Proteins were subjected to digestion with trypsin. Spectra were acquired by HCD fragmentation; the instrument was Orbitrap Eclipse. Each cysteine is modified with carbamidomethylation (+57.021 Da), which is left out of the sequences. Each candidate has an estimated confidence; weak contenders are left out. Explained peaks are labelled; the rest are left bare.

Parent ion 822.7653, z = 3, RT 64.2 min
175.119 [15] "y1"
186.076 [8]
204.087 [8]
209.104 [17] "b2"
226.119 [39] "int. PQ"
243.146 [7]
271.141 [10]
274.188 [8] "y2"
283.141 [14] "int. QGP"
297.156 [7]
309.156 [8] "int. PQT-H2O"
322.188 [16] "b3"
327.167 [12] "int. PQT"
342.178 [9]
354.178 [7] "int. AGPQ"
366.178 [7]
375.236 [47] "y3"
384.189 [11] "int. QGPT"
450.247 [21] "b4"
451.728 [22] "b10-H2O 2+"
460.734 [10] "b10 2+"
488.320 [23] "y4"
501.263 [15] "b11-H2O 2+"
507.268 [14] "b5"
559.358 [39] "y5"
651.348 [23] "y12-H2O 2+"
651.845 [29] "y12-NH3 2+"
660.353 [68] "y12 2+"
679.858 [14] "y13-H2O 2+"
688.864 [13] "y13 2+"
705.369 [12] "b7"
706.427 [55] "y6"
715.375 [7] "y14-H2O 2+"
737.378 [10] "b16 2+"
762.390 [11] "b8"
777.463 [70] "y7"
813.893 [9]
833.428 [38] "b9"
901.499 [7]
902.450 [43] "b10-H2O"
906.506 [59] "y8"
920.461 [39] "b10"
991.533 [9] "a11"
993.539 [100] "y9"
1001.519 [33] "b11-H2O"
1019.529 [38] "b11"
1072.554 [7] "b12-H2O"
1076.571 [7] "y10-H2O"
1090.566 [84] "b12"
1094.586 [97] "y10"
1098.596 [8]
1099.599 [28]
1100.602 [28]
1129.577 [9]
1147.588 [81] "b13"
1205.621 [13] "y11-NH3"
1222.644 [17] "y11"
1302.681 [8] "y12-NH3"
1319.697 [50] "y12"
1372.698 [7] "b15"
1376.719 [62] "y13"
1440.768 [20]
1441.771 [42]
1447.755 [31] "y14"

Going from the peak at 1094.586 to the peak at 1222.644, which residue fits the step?
The match is glutamine (Q): gap 128.058, residue mass 128.059.

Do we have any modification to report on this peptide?
No, none.

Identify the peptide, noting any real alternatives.
AHLQGPTGASVAGPQTSEAFAITVR, very high, 99%

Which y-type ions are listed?
y1, y2, y3, y4, y5, y6, y7, y8, y9, y10, y11, y12, y13 and y14.

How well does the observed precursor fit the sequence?
Calculated m/z: 822.7627; error: +3.2 ppm.

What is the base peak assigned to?
Ion: y9. m/z: 993.539. Corresponds to the last 9 residues (SEAFAITVR), charge 1+.

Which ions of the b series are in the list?
b2, b3, b4, b5, b7, b8, b9, b10, b11, b12, b13, b15 and b16.